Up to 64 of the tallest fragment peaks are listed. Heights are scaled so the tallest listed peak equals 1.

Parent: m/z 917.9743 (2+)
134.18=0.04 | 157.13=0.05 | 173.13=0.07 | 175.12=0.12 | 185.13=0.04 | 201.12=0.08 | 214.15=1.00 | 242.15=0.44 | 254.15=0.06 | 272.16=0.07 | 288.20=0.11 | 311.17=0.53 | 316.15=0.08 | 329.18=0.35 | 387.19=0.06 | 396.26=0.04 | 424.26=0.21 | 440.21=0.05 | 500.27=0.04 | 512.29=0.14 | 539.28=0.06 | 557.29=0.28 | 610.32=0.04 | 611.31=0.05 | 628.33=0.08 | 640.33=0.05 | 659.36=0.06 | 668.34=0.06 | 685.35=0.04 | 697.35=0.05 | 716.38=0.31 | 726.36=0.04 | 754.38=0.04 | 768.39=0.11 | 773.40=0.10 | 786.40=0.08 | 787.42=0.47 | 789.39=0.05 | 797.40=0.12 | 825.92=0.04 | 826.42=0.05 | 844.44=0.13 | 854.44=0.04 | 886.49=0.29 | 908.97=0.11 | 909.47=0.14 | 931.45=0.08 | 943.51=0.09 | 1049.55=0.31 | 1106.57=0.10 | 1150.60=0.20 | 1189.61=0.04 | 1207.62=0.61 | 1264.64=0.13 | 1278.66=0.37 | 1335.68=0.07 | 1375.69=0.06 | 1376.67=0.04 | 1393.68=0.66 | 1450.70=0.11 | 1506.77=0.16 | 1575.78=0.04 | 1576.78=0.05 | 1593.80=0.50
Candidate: [Carbamidomethyl]-ALSIDAGTYVAGFSHLR (low)
Precursor neutral mass: 1833.934 Da
Annotation: y1 = 175.12, y2 = 288.20, y4 = 512.29, y5 = 659.36, y6 = 716.38, y7 = 787.42, y8 = 886.49, y9 = 1049.55, y10 = 1150.60, y11 = 1207.62, y12 = 1278.66, y13 = 1393.68, y13^2 = 697.35, y14 = 1506.77, y15 = 1593.80, y15^2 = 797.40, b2 = 242.15, b3 = 329.18, b5 = 557.29, b6 = 628.33, b7 = 685.35, b8 = 786.40, y11-18 = 1189.61, y15-18 = 1575.78, y15-17 = 1576.78, b3-18 = 311.17, b4-18 = 424.26, b5-18 = 539.28, b6-18 = 610.32, b8-18 = 768.39, b9-18 = 931.45, a2 = 214.15, precursor-18^2 = 908.97, precursor-17^2 = 909.47, int(LS-28) = 173.13, int(LS) = 201.12, int(SID) = 316.15, int(SIDA) = 387.19

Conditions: Recorded for this sample: organism: Synechococcus; treatment: uninfected. Proteins were proteolysed with trypsin. Spectra were recorded on Q Exactive using HCD fragmentation.